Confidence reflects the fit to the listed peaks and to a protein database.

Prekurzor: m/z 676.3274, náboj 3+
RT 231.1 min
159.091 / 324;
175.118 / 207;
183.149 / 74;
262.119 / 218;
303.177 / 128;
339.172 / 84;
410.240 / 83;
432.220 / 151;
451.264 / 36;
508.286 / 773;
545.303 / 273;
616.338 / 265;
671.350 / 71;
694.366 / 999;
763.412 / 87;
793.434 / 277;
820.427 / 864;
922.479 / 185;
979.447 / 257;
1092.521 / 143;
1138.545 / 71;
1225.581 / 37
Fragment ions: 175.118 (y1), 451.264 (y3), 508.286 (y4), 694.366 (y5), 793.434 (y6), 922.479 (y7), 1138.545 (y9), 1225.581 (y10), 262.119 (b2), 671.350 (b6), 339.172 (y5-NH3^2), 410.240 (int PLAQ), 159.091 (Imm-W)
Matches: {"FNPLAQMSSEEVWGYIR": 0.99}
Modified residues: none | Chemical formula: C92H135N23O27S | Monoisotopic mass: 2025.9618 Da | Share of listed intensity explained: 60% | Cleavages seen: 10 of 16 | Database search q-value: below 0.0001 | Species: Pseudomonas putida
Likely interfering peptide: EGVVDHDLNLLGFALEAGR (3+, m/z 675.68): 303.177 (y3), 432.220 (y4), 545.303 (y5), 616.338 (y6), 763.412 (y7), 820.427 (y8), 979.447 (b9)

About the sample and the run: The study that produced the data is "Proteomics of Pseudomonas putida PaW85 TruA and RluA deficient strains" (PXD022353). In terms of species, the sample is from Pseudomonas putida KT2440. Sample conditions: strain: PaW85 (KT2440 isogenic); material: whole cells; genotype: wild type; medium: M9 glucose + casamino acids; time: mid-log phase. Cleavage enzyme: trypsin. Mass spectrometer: LTQ Orbitrap XL.